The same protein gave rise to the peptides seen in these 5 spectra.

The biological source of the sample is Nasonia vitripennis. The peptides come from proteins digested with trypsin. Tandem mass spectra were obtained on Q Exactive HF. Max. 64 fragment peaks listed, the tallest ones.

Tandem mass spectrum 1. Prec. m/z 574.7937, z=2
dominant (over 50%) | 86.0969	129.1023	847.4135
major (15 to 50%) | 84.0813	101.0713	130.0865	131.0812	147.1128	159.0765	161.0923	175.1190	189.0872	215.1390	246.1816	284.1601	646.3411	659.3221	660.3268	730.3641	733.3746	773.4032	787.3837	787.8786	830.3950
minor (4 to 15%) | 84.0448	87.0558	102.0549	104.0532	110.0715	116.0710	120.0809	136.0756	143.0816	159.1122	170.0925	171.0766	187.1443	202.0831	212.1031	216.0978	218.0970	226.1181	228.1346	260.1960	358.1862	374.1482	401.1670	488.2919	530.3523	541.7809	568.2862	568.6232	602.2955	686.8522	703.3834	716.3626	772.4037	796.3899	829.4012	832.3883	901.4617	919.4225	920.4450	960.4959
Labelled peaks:
84.0813 → imm. K-NH3
86.0969 → imm. L/I
87.0558 → imm. N
129.1023 → y1-H2O
130.0865 → y1-NH3
147.1128 → y1
161.0923 → a2
171.0766 → b2-H2O
189.0872 → b2
246.1816 → y2
284.1601 → b3-H2O
358.1862 → y7-H2O²⁺
401.1670 → internal PSTD
646.3411 → y6
733.3746 → y7
829.4012 → y8-H2O
830.3950 → y8-NH3
847.4135 → y8
960.4959 → y9
Best match: STINSPSTDVK (confidence 0.99)

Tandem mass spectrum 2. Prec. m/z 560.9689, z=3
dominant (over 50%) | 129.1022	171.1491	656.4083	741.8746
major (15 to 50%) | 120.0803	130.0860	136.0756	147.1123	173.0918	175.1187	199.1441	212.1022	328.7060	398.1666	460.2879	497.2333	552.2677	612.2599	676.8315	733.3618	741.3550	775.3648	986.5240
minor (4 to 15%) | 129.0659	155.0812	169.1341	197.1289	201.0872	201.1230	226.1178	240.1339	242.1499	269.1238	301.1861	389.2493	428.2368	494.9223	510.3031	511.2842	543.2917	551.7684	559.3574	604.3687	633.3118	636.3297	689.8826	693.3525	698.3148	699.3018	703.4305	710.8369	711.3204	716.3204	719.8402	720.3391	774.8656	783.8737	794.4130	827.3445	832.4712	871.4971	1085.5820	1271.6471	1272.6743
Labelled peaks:
129.1022 → y1-H2O
130.0860 → y1-NH3
147.1123 → y1
169.1341 → internal VP-CO
171.1491 → a2
197.1289 → internal VP
199.1441 → b2
212.1022 → internal PN
226.1178 → internal QP
269.1238 → internal PNG
328.7060 → y6²⁺
389.2493 → y3
398.1666 → internal PNGE
460.2879 → y4
494.9223 → y14³⁺
497.2333 → internal PNGEV
510.3031 → internal PVANK
543.2917 → y10²⁺
559.3574 → y5
612.2599 → internal PNGEVD
636.3297 → y12²⁺
656.4083 → y6
693.3525 → y13²⁺
733.3618 → y14-NH3²⁺
741.8746 → y14²⁺
871.4971 → y8
986.5240 → y9
1085.5820 → y10
1271.6471 → y12
Best match: VVPNGEVDSQPVANKK (confidence 0.99)

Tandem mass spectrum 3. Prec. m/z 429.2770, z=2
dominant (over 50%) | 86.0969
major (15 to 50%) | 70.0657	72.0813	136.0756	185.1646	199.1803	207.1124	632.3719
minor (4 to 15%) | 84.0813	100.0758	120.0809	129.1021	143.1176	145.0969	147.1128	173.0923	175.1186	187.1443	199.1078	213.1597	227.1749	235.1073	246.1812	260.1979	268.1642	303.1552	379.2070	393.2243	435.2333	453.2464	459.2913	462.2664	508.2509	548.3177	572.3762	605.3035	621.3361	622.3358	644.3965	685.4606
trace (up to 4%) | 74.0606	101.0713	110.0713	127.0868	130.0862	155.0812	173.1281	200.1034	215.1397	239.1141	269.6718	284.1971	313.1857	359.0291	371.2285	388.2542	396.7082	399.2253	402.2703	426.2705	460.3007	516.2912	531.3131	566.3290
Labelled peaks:
74.0606 → imm. T
84.0813 → imm. K-NH3
86.0969 → imm. L/I
101.0713 → imm. Q
129.1021 → y1-H2O
130.0862 → y1-NH3
145.0969 → a2
147.1128 → y1
155.0812 → b2-H2O
173.0923 → b2
260.1979 → y2
268.1642 → b3-H2O
313.1857 → internal LAQ
371.2285 → y3-NH3
388.2542 → y3
426.2705 → internal LLAQ
459.2913 → y4
572.3762 → y5
685.4606 → y6
Best match: ATLLAQLK (confidence 0.99)
Looks chimeric with: ITHTLIPEGFR (3+), giving y1 175.1186, b2 215.1397, y3 379.2070, b4 453.2464, y4 508.2509, b5 566.3290, y5 605.3035

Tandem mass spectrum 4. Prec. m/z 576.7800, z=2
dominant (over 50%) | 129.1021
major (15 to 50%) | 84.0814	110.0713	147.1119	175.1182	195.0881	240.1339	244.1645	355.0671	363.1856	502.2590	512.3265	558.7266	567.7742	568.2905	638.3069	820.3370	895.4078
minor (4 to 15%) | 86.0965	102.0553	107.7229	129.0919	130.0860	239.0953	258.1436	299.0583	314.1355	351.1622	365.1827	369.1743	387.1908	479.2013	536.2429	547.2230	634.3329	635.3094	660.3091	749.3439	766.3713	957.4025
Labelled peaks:
84.0814 → imm. K-NH3
102.0553 → a1
129.1021 → y1-H2O
130.0860 → y1-NH3
147.1119 → y1
240.1339 → b2-H2O
258.1436 → b2
363.1856 → y3
369.1743 → b3-H2O
387.1908 → b3
567.7742 → precursor-H2O²⁺
638.3069 → y5
749.3439 → y6-NH3
766.3713 → y6
895.4078 → y7
Best match: EKEQFQSEK (confidence 0.99)

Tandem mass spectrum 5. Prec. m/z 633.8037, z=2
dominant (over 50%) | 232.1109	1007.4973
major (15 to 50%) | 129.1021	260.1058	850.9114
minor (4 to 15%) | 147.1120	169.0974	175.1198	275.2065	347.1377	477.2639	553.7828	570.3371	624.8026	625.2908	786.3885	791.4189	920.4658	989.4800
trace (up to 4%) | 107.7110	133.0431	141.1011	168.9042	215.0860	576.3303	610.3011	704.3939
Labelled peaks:
129.1021 → y1-H2O
133.0431 → a1
147.1120 → y1
232.1109 → a2
260.1058 → b2
275.2065 → y2
347.1377 → b3
477.2639 → y4
553.7828 → y10²⁺
576.3303 → y5
624.8026 → precursor-H2O²⁺
625.2908 → precursor-NH3²⁺
704.3939 → y6
791.4189 → y7
920.4658 → y8
989.4800 → y9-H2O
1007.4973 → y9
Best match: C[Carbamidomethyl]VSESQVSDKK (confidence 0.99)

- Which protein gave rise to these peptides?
  Alpha-taxilin (100122664, A0A7M7M1W5).

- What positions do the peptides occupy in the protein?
  EKEQFQSEK (103-111), ATLLAQLK (359-366), STINSPSTDVK (478-488), CVSESQVSDKK (547-557), VVPNGEVDSQPVANKK (585-600).

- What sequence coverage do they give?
  They account for 55 of the protein's 611 residues (9%).